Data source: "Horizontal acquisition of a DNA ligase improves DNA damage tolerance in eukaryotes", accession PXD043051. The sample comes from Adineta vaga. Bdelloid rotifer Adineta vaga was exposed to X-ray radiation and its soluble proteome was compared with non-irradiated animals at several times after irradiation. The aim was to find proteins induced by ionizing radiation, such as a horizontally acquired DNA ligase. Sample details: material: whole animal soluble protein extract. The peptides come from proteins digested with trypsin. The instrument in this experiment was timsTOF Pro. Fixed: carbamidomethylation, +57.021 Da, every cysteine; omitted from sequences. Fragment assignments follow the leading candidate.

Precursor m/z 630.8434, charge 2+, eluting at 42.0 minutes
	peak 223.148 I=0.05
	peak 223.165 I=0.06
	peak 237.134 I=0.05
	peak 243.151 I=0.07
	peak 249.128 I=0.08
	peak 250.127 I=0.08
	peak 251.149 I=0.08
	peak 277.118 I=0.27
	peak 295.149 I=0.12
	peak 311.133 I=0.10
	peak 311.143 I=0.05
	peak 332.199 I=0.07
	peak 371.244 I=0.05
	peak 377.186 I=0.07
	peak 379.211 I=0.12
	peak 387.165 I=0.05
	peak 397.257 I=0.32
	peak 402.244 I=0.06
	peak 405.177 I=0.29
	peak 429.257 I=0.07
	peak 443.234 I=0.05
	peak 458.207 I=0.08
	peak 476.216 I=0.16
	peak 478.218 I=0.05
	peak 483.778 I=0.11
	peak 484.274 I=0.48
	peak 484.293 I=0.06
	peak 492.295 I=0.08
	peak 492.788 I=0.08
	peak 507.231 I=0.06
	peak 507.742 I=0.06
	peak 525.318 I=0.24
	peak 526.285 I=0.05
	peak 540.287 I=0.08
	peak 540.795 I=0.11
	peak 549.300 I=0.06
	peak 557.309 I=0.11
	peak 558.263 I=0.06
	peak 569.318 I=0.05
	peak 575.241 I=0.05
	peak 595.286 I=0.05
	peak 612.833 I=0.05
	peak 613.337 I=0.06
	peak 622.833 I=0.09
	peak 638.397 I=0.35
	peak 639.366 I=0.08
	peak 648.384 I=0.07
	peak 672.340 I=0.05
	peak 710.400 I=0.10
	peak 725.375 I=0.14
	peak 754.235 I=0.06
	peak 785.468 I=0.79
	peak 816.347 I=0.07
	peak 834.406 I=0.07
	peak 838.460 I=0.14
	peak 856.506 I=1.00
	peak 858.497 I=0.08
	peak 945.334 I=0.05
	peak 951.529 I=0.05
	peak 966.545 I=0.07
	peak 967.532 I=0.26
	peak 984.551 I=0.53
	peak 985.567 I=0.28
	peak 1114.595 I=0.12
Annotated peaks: y3 = 397.257, y4 = 525.318, y5 = 638.397, y6 = 785.468, y7 = 856.506, y8 = 984.551, y8++ = 492.788, y9++ = 557.309, b2 = 277.118, b3 = 405.177, b4 = 476.216, y8-NH3 = 967.532, y8-NH3++ = 484.274, b3-H2O = 387.165, b4-H2O = 458.207, a3 = 377.186, HL internal = 251.149, AFL internal = 332.199, LQH internal = 379.211, LQHL internal = 492.295
Possible identities:
1. FEQAFLQHLK | 0.99
Modified residues: none
Elemental formula: C60H89N15O15
Precursor error: +4.7 ppm
Intensity explained: 62%
Neutral mass: 1259.672 Da
Order not fixed by the main ion series: H8-K10